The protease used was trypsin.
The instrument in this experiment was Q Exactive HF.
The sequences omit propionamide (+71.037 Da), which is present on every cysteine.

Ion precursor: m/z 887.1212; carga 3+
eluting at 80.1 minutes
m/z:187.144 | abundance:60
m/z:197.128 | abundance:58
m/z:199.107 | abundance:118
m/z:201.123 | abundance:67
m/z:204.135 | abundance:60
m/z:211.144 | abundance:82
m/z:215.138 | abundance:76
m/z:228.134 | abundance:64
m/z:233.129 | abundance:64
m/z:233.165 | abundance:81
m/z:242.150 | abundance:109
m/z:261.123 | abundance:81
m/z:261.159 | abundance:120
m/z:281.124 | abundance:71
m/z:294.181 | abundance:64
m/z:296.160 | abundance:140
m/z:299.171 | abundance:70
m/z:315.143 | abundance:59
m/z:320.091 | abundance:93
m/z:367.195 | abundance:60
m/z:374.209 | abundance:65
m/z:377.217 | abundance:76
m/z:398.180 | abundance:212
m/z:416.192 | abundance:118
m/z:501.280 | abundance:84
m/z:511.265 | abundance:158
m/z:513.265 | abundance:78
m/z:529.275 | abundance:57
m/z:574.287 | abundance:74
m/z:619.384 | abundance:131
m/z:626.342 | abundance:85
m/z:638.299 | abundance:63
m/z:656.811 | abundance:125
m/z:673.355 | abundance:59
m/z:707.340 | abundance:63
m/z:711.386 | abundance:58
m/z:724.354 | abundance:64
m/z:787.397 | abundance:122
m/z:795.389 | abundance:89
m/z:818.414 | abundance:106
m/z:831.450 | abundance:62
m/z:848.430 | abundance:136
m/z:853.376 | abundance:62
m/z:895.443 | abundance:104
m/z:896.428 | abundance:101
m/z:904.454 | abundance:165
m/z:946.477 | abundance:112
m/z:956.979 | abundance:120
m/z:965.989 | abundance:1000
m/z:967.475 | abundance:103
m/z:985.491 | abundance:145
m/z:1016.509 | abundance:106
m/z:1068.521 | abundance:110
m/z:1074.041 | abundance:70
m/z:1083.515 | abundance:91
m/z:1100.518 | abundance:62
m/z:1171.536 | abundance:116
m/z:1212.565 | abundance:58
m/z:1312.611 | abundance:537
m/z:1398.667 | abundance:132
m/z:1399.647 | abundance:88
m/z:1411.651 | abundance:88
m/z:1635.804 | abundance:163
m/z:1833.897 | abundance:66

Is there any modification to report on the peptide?
Negative.

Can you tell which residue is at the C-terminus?
Lysine (K)

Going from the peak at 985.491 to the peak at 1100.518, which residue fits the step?
That is a gap of 115.027, so it matches aspartate (D) (residue mass 115.027).

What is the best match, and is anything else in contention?
#1 AGWTIVTPPTPIIPDDHPLWMSSK, 0.99

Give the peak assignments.
187.144 -> internal-TI-CO | 197.128 -> internal-TI-H2O | 199.107 -> internal-TP | 201.123 -> internal-VT | 211.144 -> internal-PI | 215.138 -> internal-TI | 296.160 -> internal-TPP | 315.143 -> b3 | 398.180 -> b4-H2O | 416.192 -> b4 | 501.280 -> a5 | 511.265 -> b5-H2O | 529.275 -> b5 | 619.384 -> internal-PPTPII | 638.299 -> y5 | 656.811 -> y11^2+ | 711.386 -> b7-H2O | 818.414 -> y14^2+ | 848.430 -> y7 | 956.979 -> y17-H2O^2+ | 965.989 -> y17^2+ | 967.475 -> y8-H2O | 985.491 -> y8 | 1016.509 -> y18^2+ | 1100.518 -> y9 | 1312.611 -> y11 | 1635.804 -> y14 | 1833.897 -> y16

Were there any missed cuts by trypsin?
None.

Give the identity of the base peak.
The ion observed at m/z 965.989 is y17^2+. It represents the last 17 residues (PPTPIIPDDHPLWMSSK), charge 2+.